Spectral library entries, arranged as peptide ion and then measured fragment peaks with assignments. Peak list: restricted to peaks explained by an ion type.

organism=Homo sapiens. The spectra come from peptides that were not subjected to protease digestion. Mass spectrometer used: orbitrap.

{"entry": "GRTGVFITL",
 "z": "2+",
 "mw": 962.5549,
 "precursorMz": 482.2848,
 "moz": [120.08,132.10,159.08,197.10,214.13,215.14,233.15,233.16,258.14,261.16,309.67,315.18,328.22,355.17,362.21,372.20,443.27,454.24,471.27,590.34,601.31,618.34,703.42,731.42,804.47,814.46,832.47],
 "abundance": [0.294,0.247,0.012,0.041,0.027,0.108,0.368,0.045,0.017,0.014,0.011,0.010,0.012,0.020,0.018,0.024,0.131,0.040,0.226,0.580,0.019,1.000,0.883,0.293,0.166,0.107,0.087],
 "ion": ["immonium F","y1+","int. TG","b2-NH3+","b2+","y2-H2O+","y2+","int. FI-CO","int. TGV","int. FI","b6++","b3+","y3-H2O+","b4-NH3+","int. FIT","b4+","a5+","b5-NH3+","b5+","a6+","b6-NH3+","b6+","a7+","b7+","a8+","b8-H2O+","b8+"]}
Match probability: 99%

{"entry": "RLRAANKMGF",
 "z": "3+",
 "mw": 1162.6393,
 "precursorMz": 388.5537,
 "moz": [120.08,166.09,213.65,223.11,270.19,284.69,409.27,480.30,499.79,551.34,665.38,682.41,793.48,810.50,923.54,1163.64],
 "abundance": [0.927,0.487,0.046,0.135,0.046,0.040,0.042,0.060,0.082,0.134,0.078,0.334,0.426,1.000,0.473,0.090],
 "ion": ["immonium F","y1+","b3++","y2+","b2+","b5++","b3-NH3+","b4-NH3+","b9++","b5-NH3+","b6-NH3+","b6+","b7-NH3+","b7+","b8-H2O+","p+"]}
Match probability: 99%

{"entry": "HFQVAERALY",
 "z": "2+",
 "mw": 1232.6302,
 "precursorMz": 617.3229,
 "moz": [110.07,120.08,136.08,173.09,182.08,201.09,257.14,276.14,285.13,395.18,434.72,470.24,522.30,722.38,821.45,931.50,932.48,949.51,1096.58,1233.63],
 "abundance": [1.000,0.247,0.218,0.046,0.046,0.024,0.419,0.052,0.304,0.138,0.033,0.027,0.084,0.120,0.243,0.055,0.080,0.598,0.706,0.037],
 "ion": ["immonium H","immonium F","immonium Y","int. AE-CO","y1+","int. AE","a2+","int. FQ","b2+","b3-H2O+","b7++","b8++","y4+","y6+","y7+","y8-H2O+","y8-NH3+","y8+","y9+","p+"]}
Match probability: 99%